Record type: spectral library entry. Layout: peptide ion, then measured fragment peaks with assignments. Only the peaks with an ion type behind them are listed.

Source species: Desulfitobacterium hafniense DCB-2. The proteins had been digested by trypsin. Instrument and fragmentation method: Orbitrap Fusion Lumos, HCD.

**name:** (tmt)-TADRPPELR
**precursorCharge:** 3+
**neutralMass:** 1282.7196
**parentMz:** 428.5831
idx | Peak m/z | RA | Ion
1 | 656.36 | 26 | b4-NH3
2 | 611.35 | 69 | y5
3 | 517.29 | 54 | b3
4 | 514.30 | 54 | y4
5 | 499.27 | 23 | b3-H2O
6 | 498.77 | 13 | b7^2+
7 | 497.27 | 11 | y4-NH3
8 | 402.26 | 26 | b2
9 | 385.72 | 13 | b5^2+
10 | 384.23 | 17 | y6^2+
11 | 337.20 | 20 | b4^2+
12 | 331.22 | 24 | b1
13 | 324.16 | 12 | PPE internal
14 | 306.18 | 14 | y5^2+
15 | 288.20 | 95 | y2
16 | 271.18 | 13 | y2-NH3
17 | 230.17 | 100 | tag ion
18 | 227.10 | 20 | PE internal
19 | 175.12 | 89 | y1
20 | 158.09 | 32 | y1-NH3
21 | 112.09 | 26 | Imm-R-NH3
Chance of being right: 0.99

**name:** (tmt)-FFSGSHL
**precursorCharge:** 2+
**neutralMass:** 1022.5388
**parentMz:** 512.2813
idx | Peak m/z | RA | Ion
1 | 755.40 | 49 | b5
2 | 737.39 | 19 | b5-H2O
3 | 727.40 | 48 | a5
4 | 668.36 | 43 | b4
5 | 650.35 | 5 | b4-H2O
6 | 640.37 | 4 | a4
7 | 611.34 | 18 | b3
8 | 593.33 | 3 | b3-H2O
9 | 583.35 | 4 | a3
10 | 524.31 | 16 | b2
11 | 500.25 | 2 | y5
12 | 496.32 | 4 | a2
13 | 446.73 | 2 | b6^2+
14 | 437.73 | 2 | b6-H2O^2+
15 | 377.24 | 19 | b1
16 | 356.20 | 2 | y3
17 | 349.25 | 8 | a1
18 | 269.16 | 17 | y2
19 | 251.15 | 6 | y2-H2O
20 | 230.17 | 19 | tag ion
21 | 225.10 | 5 | SH internal
22 | 197.10 | 4 | SH-CO internal
23 | 120.08 | 3 | Imm-F
24 | 110.07 | 100 | Imm-H
Chance of being right: 0.99

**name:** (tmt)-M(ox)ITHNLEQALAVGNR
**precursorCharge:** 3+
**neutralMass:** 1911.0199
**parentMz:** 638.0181
idx | Peak m/z | RA | Ion
1 | 1070.60 | 18 | y10
2 | 957.52 | 42 | y9
3 | 828.47 | 43 | y8
4 | 811.45 | 19 | y8-NH3
5 | 700.41 | 47 | y7
6 | 629.38 | 34 | y6
7 | 591.34 | 33 | b3
8 | 527.34 | 48 | b3-CH4SO
9 | 516.29 | 37 | y5
10 | 490.29 | 13 | b2
11 | 478.27 | 16 | b6^2+
12 | 445.25 | 14 | y4
13 | 426.29 | 18 | b2-CH4SO
14 | 421.73 | 62 | b5^2+
15 | 364.70 | 24 | b4^2+
16 | 350.71 | 30 | y7^2+
17 | 346.19 | 17 | y3
18 | 252.11 | 14 | HN internal
19 | 230.17 | 68 | tag ion
20 | 175.12 | 24 | y1
21 | 110.07 | 100 | Imm-H
Chance of being right: 0.99

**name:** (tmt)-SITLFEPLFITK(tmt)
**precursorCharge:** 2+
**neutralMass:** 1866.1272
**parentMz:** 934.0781
idx | Peak m/z | RA | Ion
1 | 1130.68 | 18 | b8
2 | 948.62 | 73 | y6 M+1
3 | 947.62 | 63 | y6
4 | 920.54 | 62 | b6
5 | 893.55 | 14 | a6 M+1
6 | 892.54 | 13 | a6
7 | 791.49 | 57 | b5
8 | 737.48 | 32 | y4
9 | 644.42 | 54 | b4
10 | 626.41 | 13 | b4-H2O
11 | 616.43 | 19 | a4
12 | 590.41 | 31 | y3
13 | 531.34 | 69 | b3
14 | 477.33 | 35 | y2
15 | 430.29 | 37 | b2
16 | 402.29 | 26 | a2
17 | 376.28 | 52 | y1
18 | 358.21 | 21 | PLF internal
19 | 317.20 | 63 | b1
20 | 289.21 | 17 | a1
21 | 230.17 | 100 | tag ion
22 | 211.15 | 24 | PL internal
23 | 183.15 | 14 | PL-CO internal
24 | 120.08 | 12 | Imm-F
Chance of being right: 0.99

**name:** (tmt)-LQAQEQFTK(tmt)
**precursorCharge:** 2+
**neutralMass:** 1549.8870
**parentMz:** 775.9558
idx | Peak m/z | RA | Ion
1 | 1208.66 | 6 | y8
2 | 1080.60 | 9 | y7
3 | 1074.59 | 6 | b7
4 | 1046.59 | 4 | a7
5 | 1009.56 | 6 | y6
6 | 992.53 | 4 | y6-NH3
7 | 927.52 | 18 | b6
8 | 899.52 | 6 | a6
9 | 881.50 | 10 | y5
10 | 799.46 | 21 | b5
11 | 771.46 | 9 | a5
12 | 752.46 | 12 | y4
13 | 735.43 | 6 | y4-NH3
14 | 670.41 | 21 | b4
15 | 642.42 | 9 | a4
16 | 624.40 | 17 | y3
17 | 542.35 | 19 | b3
18 | 514.36 | 10 | a3
19 | 477.33 | 20 | y2
20 | 471.32 | 44 | b2
21 | 443.32 | 9 | a2
22 | 376.28 | 22 | y1
23 | 343.26 | 35 | b1
24 | 315.26 | 25 | a1
25 | 258.11 | 5 | QE internal
26 | 230.17 | 100 | tag ion
27 | 200.10 | 5 | QA internal
Chance of being right: 0.99